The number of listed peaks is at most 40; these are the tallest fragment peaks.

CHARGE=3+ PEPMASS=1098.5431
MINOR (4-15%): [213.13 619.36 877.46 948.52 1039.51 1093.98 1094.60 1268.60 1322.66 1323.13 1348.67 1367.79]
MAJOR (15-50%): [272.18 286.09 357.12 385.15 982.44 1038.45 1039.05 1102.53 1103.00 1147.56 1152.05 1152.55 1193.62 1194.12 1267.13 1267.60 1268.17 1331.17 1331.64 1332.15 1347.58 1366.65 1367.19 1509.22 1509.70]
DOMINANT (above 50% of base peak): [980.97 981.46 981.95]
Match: IVGDLAQFM(ox)VQN(deam)GLSRAEAEAQAEELSFPR
Probability correct: 0.40
Observed mass: 3292.607 Da
Assignments: [(272.18, "y2+"), (619.36, "y5+"), (877.46, "y7+"), (948.52, "y8+"), (1147.56, "y10+"), (1347.58, "y12+"), (981.46, "y18++"), (1038.45, "y19++"), (1103.00, "y20++"), (1152.55, "y21++"), (213.13, "b2+"), (385.15, "b4+"), (357.12, "a4+"), (1348.67, "y12+ iso1")]

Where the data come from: The sample is from Homo sapiens. Proximity labeling with split TurboID in HEK293A cells co-transfected with NTD-RRP1B and CTD-PP1g, labeled with biotin for 4 h, to identify proteins near the RRP1B–PP1γ complex. Biotinylated proteins were affinity-purified and either digested on-bead or separated by SDS-PAGE. Sample conditions: strain: HEK293A; material: cells; genotype: co-transfected NTD-RRP1B and CTD-PP1g split TurboID; treatment: biotin labeling; time: 4 h biotin labeling; extract: streptavidin affinity purification, on-bead digestion. The proteins underwent trypsin digestion. Spectra from LTQ Orbitrap, fragmentation method HCD. The fragment scans are low resolution (about ±0.5 m/z).